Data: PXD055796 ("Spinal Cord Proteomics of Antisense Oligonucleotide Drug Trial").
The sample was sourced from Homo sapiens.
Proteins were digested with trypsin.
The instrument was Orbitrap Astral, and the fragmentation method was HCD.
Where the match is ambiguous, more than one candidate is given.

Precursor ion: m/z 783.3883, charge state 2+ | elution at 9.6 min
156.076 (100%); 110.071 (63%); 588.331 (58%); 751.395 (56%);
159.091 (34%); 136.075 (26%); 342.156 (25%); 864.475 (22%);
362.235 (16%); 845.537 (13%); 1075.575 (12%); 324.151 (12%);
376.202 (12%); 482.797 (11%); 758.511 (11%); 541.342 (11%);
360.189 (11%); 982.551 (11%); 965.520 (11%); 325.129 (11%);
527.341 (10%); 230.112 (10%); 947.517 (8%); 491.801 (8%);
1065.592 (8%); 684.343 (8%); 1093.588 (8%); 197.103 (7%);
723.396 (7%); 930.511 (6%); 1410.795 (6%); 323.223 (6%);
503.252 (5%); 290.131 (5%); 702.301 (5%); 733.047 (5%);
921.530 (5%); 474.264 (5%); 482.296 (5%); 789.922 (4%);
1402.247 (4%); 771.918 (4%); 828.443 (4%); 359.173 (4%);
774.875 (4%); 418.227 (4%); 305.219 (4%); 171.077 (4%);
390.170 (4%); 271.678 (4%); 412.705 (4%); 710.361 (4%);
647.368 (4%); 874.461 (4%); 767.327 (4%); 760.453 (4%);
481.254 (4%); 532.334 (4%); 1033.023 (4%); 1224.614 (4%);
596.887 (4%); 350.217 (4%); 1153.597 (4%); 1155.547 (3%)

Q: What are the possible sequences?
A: [TMTpro]-GPEYLTQMWH 99%

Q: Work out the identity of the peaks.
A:
156.076 → y1
110.071 → immonium H
588.331 → b3
751.395 → b4
159.091 → immonium W
136.075 → immonium Y
342.156 → y2
864.475 → b5
362.235 → b1
1075.575 → b7-H2O
965.520 → b6
230.112 → internal-TQ
947.517 → b6-H2O
1065.592 → a7
1093.588 → b7
723.396 → a4
503.252 → internal-PEYL
702.301 → y5
774.875 → precursor-NH3++
1224.614 → b8

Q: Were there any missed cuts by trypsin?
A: Count: 0.

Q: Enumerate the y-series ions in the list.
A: y1, y2 and y5.

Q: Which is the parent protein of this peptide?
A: Importin-5 (IPO5, O00410), residues 738 to 747.

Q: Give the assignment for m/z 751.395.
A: The annotation at m/z 751.395 is b4, which stands for the first 4 residues (GPEY), charge 1+.